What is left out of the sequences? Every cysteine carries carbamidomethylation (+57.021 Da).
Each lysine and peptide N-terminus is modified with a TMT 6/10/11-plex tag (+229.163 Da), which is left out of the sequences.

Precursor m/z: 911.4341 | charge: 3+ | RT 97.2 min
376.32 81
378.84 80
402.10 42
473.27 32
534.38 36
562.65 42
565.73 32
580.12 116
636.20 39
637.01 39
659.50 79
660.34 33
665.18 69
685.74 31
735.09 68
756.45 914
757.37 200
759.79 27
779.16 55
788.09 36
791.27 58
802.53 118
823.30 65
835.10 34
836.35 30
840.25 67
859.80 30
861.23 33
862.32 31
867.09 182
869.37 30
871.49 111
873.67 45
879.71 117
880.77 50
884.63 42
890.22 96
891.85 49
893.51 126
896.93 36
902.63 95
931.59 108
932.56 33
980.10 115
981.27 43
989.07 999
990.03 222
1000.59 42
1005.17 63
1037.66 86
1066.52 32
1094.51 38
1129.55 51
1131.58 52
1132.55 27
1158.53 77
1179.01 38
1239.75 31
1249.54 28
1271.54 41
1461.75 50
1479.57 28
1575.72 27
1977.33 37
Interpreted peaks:
ion	m/z
b16^2+	989.07
y5	756.45
y5 iso1	757.37
b14^2+	867.09
b13^2+	802.53
b9^2+	580.12
b16-H2O^2+	980.10
y6	871.49
b15^2+	931.59
b17^2+	1037.66
y1	376.32
y5^2+	378.84
y4	659.50
b9	1158.53
y8	1129.55
y11	1461.75
y7	1000.59
b2	402.10
b10	1271.54
b20^2+	1179.01
y12^2+	788.09
y4 iso1	660.34
Proposed sequence: GDTHEASACLGFQEEDPPGEK
Confidence: 0.99
Modified residues: only the fixed ones
Elemental formula: C110[13C]8H180N28[15N]2O42S
Monoisotopic mass: 2731.2801 Da
Mass error: +0.1 ppm
Intensity explained: 62%
From protein: Retinoic acid-induced protein 1 (RAI1, Q7Z5J4)
Residues: 782-802
Precursor neutral mass: 2731.280 Da
Order not shown by the fragments: G1-D2, T3-C9, G11-Q13, P18-E20

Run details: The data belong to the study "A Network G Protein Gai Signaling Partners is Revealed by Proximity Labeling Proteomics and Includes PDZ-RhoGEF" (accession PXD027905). In terms of species, the sample is from Homo sapiens. Proteins were subjected to digestion with trypsin. Peptides were fragmented with CID and the spectra were recorded on Orbitrap Fusion. Fragment m/z values are accurate only to about 0.5.